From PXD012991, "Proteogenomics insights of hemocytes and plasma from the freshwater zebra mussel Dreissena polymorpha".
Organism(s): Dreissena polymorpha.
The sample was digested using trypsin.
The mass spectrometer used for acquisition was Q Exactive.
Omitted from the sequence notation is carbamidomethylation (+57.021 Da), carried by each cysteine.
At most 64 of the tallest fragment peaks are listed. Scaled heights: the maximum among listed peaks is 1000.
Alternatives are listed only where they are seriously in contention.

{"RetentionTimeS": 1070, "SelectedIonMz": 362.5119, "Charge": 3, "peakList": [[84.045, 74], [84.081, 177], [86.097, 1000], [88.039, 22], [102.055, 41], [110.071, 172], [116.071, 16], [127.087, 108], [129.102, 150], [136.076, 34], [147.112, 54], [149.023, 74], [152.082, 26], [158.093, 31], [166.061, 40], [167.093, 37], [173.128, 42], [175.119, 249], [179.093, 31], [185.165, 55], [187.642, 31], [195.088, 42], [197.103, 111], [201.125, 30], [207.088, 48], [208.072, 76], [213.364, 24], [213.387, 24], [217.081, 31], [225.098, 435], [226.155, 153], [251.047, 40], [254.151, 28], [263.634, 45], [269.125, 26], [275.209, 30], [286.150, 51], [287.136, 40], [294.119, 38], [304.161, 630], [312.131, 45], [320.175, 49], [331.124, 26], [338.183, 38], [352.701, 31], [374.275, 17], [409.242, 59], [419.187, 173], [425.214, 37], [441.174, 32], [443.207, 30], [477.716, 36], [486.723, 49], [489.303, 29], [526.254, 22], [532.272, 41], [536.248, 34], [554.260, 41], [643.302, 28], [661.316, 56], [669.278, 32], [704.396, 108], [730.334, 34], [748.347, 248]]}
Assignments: Imm-E-H2O at 84.045; Imm-L/I at 86.097; Imm-D at 88.039; Imm-E at 102.055; Imm-H at 110.071; y1-NH3+ at 158.093; a2+ at 173.128; y1+ at 175.119; SH-CO internal at 197.103; b2+ at 201.125; SH-H2O internal at 207.088; SE internal at 217.081; SH internal at 225.098; y2-H2O+ at 286.150; y2-NH3+ at 287.136; SHS-H2O internal at 294.119; y2+ at 304.161; SHS internal at 312.131; b3-H2O+ at 320.175; b3+ at 338.183; y3+ at 419.187; b4+ at 425.214; SHSE internal at 441.174; y7++ at 443.207; y8-H2O++ at 477.716; y8++ at 486.723; y4+ at 532.272; b5-H2O+ at 536.248; b5+ at 554.260; y5-H2O+ at 643.302; y5+ at 661.316; y6-H2O+ at 730.334; y6+ at 748.347
ID: LSHSELDER, very strong, 99%
Modifications: none; Chemical formula: C44H72N14O18; Precursor mass error: -0.9 ppm; Bond coverage: 8 of 8; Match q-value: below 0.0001; Source protein: RRM domain-containing protein (DPMN_042834, A0A9D4HZ43); Position in protein: 51-59; Protein's organism: Dreissena polymorpha; Order not fixed by the main ion series: none